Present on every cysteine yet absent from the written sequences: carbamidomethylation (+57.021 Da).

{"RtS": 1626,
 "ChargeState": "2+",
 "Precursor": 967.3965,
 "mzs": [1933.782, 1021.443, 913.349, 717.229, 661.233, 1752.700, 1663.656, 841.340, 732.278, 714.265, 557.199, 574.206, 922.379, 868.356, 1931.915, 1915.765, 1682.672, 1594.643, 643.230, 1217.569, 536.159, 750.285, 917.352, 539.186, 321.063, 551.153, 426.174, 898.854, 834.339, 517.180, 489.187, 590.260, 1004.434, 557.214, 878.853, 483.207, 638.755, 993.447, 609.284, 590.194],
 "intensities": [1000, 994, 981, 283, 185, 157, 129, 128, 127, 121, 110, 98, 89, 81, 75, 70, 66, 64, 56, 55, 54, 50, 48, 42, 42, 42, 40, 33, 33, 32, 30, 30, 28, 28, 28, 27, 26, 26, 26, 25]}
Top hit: KATCECTAVPVCCGSAY (0.99)
Modifications: only the fixed ones | Elemental formula: C77H124N22O28S4 | Theoretical neutral mass: 1932.7838 Da | Precursor error: -2.8 ppm | Share of listed intensity explained: 81% | Backbone bonds with an ion: 9 of 16 | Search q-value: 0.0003 | Order not fixed by the main ion series: K1-E5, T7-A8, P10-V11, C13-G14
Fragment assignments:
- 1933.78: prec
- 1021.44: b9
- 913.35: y8
- 717.23: y6
- 1752.70: b16
- 1663.66: b15-H2O
- 841.34: b15++
- 732.28: b6-H2O
- 557.20: y5
- 574.21: internal PVCCG
- 922.38: b8
- 868.36: b16-NH3++
- 1594.64: b14
- 1217.57: b11
- 750.29: b6
- 539.19: y5-H2O
- 551.15: internal TCEC
- 590.26: b5
- 993.45: a9
- 609.28: b11++

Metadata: Digestion of the proteins employed trypsin.